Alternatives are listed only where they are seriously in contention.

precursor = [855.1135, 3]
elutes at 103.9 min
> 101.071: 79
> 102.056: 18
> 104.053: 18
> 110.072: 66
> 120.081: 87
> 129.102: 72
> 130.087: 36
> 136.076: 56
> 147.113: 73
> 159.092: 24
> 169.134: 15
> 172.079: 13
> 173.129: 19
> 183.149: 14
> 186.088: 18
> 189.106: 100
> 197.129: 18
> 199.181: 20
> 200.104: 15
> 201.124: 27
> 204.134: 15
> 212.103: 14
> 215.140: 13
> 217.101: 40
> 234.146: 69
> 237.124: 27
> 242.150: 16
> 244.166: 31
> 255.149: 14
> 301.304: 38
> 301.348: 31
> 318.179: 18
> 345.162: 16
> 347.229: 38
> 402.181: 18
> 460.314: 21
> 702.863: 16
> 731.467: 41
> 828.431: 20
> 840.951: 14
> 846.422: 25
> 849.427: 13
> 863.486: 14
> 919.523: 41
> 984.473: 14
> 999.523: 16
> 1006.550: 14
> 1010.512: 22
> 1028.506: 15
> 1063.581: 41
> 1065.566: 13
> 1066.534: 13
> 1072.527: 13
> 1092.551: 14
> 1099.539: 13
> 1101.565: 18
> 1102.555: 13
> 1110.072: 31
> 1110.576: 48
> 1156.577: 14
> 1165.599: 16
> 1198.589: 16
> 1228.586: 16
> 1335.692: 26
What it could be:
- CLQGFQLTHSLGGGTGSGMGTLLISK - 0.90
Molecular formula: C110H183N31O35S2
Calculated monoisotopic mass: 2562.2934 Da
Error: +9.8 ppm
Backbone bonds with an ion: 13 of 25
Cleavage: one end was not made by the enzyme
Order taken from the database: C1-L2, F5-H9, S10-L11, G12-T15, G18-M19, G20-L22
Marked peaks:
m/z 101.071: immonium Q
m/z 104.053: immonium M
m/z 110.072: immonium H
m/z 120.081: immonium F
m/z 129.102: y1-H2O
m/z 130.087: y1-NH3
m/z 147.113: y1
m/z 173.129: int(SL-CO)
m/z 186.088: int(QG)
m/z 189.106: a2
m/z 197.129: int(LT-H2O)
m/z 201.124: int(SL)
m/z 215.140: int(LT)
m/z 217.101: b2
m/z 234.146: y2
m/z 242.150: int(LQ)
m/z 345.162: b3
m/z 347.229: y3
m/z 402.181: b4
m/z 460.314: y4
m/z 731.467: y7
m/z 828.431: y18-NH3 2+
m/z 849.427: parent-NH3 3+
m/z 919.523: y9
m/z 999.523: y21-NH3 2+
m/z 1006.550: y10
m/z 1028.506: b9
m/z 1063.581: y11
m/z 1101.565: y23-NH3 2+
m/z 1110.072: y23 2+
m/z 1110.576: y23 2+ isotope
m/z 1156.577: b24-H2O 2+
m/z 1165.599: b24 2+
m/z 1335.692: y15

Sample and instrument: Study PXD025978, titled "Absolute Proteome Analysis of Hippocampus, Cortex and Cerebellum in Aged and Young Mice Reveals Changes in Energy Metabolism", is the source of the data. Source organism: Mus musculus. Protein cleavage by trypsin. For these measurements the instrument was Q Exactive HF and fragmentation was done by HCD.